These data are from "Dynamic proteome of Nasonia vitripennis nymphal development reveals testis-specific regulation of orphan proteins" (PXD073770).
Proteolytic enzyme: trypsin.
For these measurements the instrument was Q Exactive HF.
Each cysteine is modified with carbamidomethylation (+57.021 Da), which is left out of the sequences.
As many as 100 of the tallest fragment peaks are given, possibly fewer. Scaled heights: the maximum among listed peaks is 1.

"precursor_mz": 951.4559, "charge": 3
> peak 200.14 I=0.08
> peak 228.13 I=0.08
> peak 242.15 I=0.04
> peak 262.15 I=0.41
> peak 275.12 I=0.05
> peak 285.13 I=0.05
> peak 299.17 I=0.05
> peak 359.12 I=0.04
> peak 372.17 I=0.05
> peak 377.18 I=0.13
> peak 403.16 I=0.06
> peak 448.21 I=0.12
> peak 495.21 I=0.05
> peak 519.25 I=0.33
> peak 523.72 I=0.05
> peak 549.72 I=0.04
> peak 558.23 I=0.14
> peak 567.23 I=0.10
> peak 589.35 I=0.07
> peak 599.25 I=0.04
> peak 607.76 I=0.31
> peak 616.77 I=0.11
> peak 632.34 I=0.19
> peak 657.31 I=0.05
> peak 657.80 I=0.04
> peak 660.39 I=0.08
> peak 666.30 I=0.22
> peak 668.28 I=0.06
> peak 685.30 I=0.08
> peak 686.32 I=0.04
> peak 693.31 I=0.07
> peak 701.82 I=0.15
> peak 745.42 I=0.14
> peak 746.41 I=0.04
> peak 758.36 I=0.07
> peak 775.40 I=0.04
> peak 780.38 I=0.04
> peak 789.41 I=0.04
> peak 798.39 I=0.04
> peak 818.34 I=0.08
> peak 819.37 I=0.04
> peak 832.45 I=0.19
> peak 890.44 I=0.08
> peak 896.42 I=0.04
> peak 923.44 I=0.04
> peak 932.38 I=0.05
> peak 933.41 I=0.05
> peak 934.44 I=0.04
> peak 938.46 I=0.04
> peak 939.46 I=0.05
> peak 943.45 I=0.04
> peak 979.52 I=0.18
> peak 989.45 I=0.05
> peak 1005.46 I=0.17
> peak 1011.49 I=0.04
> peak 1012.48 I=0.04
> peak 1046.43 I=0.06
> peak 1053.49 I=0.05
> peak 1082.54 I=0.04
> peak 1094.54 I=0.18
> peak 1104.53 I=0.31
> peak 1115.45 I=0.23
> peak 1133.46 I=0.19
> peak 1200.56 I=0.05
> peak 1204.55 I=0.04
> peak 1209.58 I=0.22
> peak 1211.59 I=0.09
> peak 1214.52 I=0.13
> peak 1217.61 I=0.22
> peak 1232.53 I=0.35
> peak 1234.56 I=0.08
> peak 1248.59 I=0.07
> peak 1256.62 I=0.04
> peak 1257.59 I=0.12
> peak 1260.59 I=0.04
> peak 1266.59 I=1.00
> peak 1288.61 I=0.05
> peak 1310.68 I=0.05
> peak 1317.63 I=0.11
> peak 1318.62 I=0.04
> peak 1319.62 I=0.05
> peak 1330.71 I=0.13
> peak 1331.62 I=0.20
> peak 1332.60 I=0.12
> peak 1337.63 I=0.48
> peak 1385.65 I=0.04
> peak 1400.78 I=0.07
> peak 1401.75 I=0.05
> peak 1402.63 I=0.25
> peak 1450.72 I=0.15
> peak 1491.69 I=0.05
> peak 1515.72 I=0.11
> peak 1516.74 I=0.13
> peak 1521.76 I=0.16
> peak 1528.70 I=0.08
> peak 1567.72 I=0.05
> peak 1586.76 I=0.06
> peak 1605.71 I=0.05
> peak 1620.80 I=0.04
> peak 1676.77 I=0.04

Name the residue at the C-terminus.
Arginine, i.e. R.

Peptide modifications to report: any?
No reportable modification.

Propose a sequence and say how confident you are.
HFSPYADNGGSVVALAGDDFSLIAADSR
Confidence: 0.99

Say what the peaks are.
242.15  int(LAG)
262.15  y2
285.13  b2
359.12  int(AGDD)
372.17  b3
377.18  y3
448.21  y4
495.21  b9++
519.25  y5
523.72  b10++
558.23  b11-H2O++
567.23  b11++
607.76  b12-H2O++
616.77  b12++
632.34  y6
657.31  b13-H2O++
657.80  b13-NH3++
666.30  b13++
685.30  b6-H2O
693.31  b14-NH3++
701.82  b14++
745.42  y7
758.36  b15++
818.34  b7
832.45  y8
932.38  b8
979.52  y9
1046.43  b10
1094.54  y10
1115.45  b11-H2O
1133.46  b11
1209.58  y11
1214.52  b12-H2O
1232.53  b12
1248.59  y12-H2O
1266.59  y12
1319.62  y13-H2O
1331.62  b13
1337.63  y13
1402.63  b14
1450.72  y14
1515.72  b15
1521.76  y15
1586.76  b16
1620.80  y16

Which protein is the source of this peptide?
Proteasome subunit beta type-1 (100121041, A0A7M7GFD8), residues 24 to 51.

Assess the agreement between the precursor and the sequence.
That is an error of +1.6 ppm, since the calculated m/z is 951.4544.

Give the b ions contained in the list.
b2, b3, b7, b8, b9, b10, b11, b12, b13, b14, b15 and b16.